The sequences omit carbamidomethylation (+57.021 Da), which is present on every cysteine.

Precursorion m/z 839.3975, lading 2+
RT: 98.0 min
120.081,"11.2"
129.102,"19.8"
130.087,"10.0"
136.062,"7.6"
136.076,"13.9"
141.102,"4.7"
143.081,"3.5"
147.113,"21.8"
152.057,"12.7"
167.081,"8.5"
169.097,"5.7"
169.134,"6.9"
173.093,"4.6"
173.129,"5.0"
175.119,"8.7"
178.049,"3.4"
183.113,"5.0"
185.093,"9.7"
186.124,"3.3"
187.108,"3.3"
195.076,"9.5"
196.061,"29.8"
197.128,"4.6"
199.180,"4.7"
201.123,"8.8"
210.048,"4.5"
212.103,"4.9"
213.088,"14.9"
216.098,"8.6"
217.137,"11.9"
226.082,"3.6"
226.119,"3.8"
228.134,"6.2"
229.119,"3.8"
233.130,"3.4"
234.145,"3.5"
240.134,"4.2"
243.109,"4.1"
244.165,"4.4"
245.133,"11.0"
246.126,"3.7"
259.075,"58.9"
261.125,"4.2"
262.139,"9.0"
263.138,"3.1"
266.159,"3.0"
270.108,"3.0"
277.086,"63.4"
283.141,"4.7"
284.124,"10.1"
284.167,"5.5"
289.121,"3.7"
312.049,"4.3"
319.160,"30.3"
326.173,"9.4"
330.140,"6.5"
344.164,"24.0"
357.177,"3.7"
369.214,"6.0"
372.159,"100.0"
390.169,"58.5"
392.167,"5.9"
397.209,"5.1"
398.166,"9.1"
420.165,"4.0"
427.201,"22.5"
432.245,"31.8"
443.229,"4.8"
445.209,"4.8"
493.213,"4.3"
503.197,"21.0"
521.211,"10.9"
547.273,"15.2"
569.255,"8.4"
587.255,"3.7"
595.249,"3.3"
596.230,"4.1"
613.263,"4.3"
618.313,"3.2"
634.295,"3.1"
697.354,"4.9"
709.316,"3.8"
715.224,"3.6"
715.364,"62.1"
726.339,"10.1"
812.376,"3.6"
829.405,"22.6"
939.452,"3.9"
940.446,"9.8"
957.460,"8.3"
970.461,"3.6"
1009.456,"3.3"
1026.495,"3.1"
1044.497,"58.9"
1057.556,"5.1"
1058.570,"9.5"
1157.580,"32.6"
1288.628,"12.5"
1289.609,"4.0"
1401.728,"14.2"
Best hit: EM[Oxidation]LMISQNPADIGDK
Certainty: 99%
Mods: oxidation on M2 | Chemical formula: C69H116N18O26S2 | Calculated mass: 1676.7750 Da | Explained intensity: 71% | Bonds covered: 13 of 14 | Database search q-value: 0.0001 | Organism: Caenorhabditis elegans | Precursor neutral mass: 1676.780 Da | Residues whose order the peaks leave open: E1-M2
Peaks accounted for: 129.102 -> y1-H2O, 130.087 -> y1-NH3, 141.102 -> int(PA-CO), 147.113 -> y1, 169.097 -> int(PA), 173.129 -> int(IS-CO), 183.113 -> int(IS-H2O), 201.123 -> int(IS), 212.103 -> int(NP), 213.088 -> b2-CH4SO, 216.098 -> int(SQ), 217.137 -> int(LM-CO), 229.119 -> int(DI), 233.130 -> int(M[Oxidation]L-CO), 243.109 -> int(QN), 245.133 -> int(LM), 259.075 -> b2-H2O, 261.125 -> int(M[Oxidation]L), 262.139 -> y2, 277.086 -> b2, 283.141 -> int(NPA), 284.124 -> int(PAD), 319.160 -> y3, 326.173 -> b3-CH4SO, 330.140 -> int(SQN), 357.177 -> int(ADIG), 372.159 -> b3-H2O, 390.169 -> b3, 392.167 -> int(M[Oxidation]LM), 397.209 -> int(PADI), 398.166 -> int(NPAD), 432.245 -> y4, 493.213 -> a4, 503.197 -> b4-H2O, 521.211 -> b4, 547.273 -> y5, 569.255 -> int(PADIGD), 618.313 -> y6, 634.295 -> b5, 697.354 -> y7-H2O, 715.364 -> y7, 812.376 -> y8-NH3, 829.405 -> y8, 939.452 -> y9-H2O, 940.446 -> y9-NH3, 957.460 -> y9, 1026.495 -> y10-H2O, 1044.497 -> y10, 1157.580 -> y11, 1288.628 -> y12

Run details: Species listed for the study: Caenorhabditis elegans and Homo sapiens. The peptides come from proteins digested with trypsin. Acquisition: HCD on Q Exactive HF.